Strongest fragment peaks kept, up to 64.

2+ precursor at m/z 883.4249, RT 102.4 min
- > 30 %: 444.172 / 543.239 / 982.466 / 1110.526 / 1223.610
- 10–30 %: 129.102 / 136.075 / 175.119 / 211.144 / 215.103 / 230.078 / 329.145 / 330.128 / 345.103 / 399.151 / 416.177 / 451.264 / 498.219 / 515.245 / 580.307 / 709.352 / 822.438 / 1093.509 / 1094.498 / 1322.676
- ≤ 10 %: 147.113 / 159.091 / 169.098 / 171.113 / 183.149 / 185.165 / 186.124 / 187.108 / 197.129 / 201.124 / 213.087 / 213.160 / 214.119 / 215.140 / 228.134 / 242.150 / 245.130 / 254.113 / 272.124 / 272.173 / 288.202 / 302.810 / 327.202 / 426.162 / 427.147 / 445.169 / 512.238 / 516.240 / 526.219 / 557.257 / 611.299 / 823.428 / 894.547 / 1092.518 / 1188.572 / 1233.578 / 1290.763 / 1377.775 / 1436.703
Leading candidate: VDDNVLQC[+57.0215]LEEYLR
Posterior probability: 0.99
Modified residues: carbamidomethylation on C8; Precursor error: -0.0 ppm; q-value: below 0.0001; Neutral mass: 1764.835 Da
Peaks accounted for: 175.119 y1 | 288.202 y2 | 451.264 y3 | 580.307 y4 | 709.352 y5 | 822.438 y6 | 982.466 y7 | 1110.526 y8 | 1223.610 y9 | 1322.676 y10 | 215.103 b2 | 330.128 b3 | 444.172 b4 | 543.239 b5 | 1092.518 y8-H2O | 426.162 b4-H2O | 427.147 b4-NH3 | 526.219 b5-NH3 | 187.108 a2 | 416.177 a4 | 515.245 a5 | 185.165 int VL-CO | 186.124 int NV-CO | 213.160 int VL | 214.119 int NV | 230.078 int DN | 242.150 int LQ | 327.202 int NVL | 329.145 int DNV | 345.103 int DDN | 136.075 Y immonium

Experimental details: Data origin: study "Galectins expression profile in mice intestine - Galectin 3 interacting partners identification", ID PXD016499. Material from Mus musculus was analysed. Sample details: strain: C57BL/6; material: jejunum enterocytes. Proteolysis was carried out with trypsin. Ion dissociation was performed by HCD.